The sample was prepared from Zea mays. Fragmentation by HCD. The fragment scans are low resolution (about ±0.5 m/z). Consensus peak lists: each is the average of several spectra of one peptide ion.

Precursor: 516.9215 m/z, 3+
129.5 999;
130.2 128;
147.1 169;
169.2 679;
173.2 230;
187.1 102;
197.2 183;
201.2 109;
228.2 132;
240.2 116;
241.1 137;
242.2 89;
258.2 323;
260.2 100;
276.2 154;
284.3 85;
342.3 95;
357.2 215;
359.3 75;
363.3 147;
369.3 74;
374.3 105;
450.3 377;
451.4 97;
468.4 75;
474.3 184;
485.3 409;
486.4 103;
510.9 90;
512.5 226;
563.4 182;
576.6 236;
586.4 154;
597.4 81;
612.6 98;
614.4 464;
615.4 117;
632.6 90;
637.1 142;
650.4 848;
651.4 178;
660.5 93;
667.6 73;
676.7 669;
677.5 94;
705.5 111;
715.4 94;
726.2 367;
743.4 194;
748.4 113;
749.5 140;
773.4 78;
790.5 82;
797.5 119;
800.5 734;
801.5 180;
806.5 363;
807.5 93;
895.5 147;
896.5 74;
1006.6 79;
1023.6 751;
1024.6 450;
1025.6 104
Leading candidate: RAEQEEGVSLSSEK (confidence 0.99)
Mods: none; Share of listed intensity explained: 40%; Cleavages seen: 12 of 13; Order not fixed by the main ion series: R1-A2
Annotated peaks: 147.1 is y1 | 276.2 is y2 | 363.3 is y3 | 450.3 is y4 | 563.4 is y5 | 650.4 is y6 | 749.5 is y7 | 806.5 is y8 | 228.2 is b2 | 357.2 is b3 | 485.3 is b4 | 614.4 is b5 | 743.4 is b6 | 800.5 is b7 | 586.4 is a5 | 715.4 is a6 | 451.4 is y4+i | 486.4 is b4+i | 615.4 is b5+i | 651.4 is y6+i | 801.5 is b7+i | 807.5 is y8+i